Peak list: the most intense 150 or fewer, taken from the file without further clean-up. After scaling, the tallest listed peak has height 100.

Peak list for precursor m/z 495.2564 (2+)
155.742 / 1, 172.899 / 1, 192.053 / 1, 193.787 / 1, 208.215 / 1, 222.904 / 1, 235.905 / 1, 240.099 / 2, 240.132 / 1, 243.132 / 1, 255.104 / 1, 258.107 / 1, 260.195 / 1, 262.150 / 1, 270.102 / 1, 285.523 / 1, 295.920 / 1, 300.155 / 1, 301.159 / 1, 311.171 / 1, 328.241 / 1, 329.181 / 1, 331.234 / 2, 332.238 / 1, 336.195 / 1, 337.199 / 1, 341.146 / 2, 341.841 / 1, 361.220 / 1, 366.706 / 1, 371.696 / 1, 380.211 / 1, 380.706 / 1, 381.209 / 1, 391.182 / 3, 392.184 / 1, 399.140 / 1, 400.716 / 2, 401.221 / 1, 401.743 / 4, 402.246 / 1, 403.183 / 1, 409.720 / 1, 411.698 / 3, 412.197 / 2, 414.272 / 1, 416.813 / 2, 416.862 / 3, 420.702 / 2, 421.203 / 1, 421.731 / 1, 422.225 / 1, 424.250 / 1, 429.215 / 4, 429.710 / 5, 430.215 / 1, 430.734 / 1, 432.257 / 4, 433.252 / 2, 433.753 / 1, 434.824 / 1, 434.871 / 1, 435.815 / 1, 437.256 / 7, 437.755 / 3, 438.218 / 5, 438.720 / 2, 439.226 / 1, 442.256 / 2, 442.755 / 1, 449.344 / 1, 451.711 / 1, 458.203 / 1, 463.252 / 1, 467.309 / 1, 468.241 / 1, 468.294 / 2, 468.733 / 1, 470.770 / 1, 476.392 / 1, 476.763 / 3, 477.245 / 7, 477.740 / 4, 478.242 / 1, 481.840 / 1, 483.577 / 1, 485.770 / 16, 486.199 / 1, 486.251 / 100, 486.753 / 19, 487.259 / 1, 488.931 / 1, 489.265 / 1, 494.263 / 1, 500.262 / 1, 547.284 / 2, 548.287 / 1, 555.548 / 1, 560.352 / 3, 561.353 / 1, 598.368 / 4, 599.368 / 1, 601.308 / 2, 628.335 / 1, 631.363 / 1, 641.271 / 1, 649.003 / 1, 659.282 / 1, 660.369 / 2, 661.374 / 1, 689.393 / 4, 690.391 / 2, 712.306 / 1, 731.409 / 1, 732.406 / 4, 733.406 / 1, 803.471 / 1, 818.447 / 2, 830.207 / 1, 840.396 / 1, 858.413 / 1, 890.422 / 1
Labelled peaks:
260.195  y2
331.234  y3
468.294  y4
631.363  y5
732.406  y6
366.706  y6 2+
430.734  y7 2+
258.107  b2
659.282  b5
858.413  b7
429.710  b7 2+
421.731  y7-H2O 2+
422.225  y7-NH3 2+
240.099  b2-H2O
341.146  b3-H2O
641.271  b5-H2O
712.306  b6-H2O
840.396  b7-H2O
420.702  b7-H2O 2+
486.251  precursor-H2O 2+
337.199  int. HAK
500.262  int. YHAK
332.238  y3 13C
421.203  b7-H2O 2+ 13C
430.215  b7 2+ 13C
486.753  precursor-H2O 2+ 13C
487.259  precursor-H2O 2+ 13C2
733.406  y6 13C
Match: EQTYHAKL, 99%
Formula: C44H68N12O14
Monoisotopic mass: 988.4978 Da
Intensity explained: 52%
Source protein: Lamin-B1 (LMNB1, P20700)
Location: 265-272
Taxon: Homo sapiens
Measured neutral mass: 988.498 Da
Order not fixed by the main ion series: none
Apparently also in the isolation window: DAIEKAVSR, charge 2, m/z 494.78; its peaks: y2 262.150, b3 300.155, y3 361.220, y4 432.257, y5 560.352, b6 628.335, y6 689.393

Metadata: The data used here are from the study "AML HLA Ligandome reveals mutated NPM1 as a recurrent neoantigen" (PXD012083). Organism(s): Homo sapiens. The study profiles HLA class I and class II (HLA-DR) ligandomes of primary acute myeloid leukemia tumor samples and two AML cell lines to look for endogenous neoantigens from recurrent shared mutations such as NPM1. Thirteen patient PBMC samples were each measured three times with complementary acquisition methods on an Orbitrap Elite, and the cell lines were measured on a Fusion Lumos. Experimental condition: material: peripheral blood mononuclear cells; clinical group: acute myeloid leukemia; extract: HLA-bound peptides (immunoprecipitation). Keep in mind that nobody digested this sample with a protease before measuring it. The method of fragmentation was CID.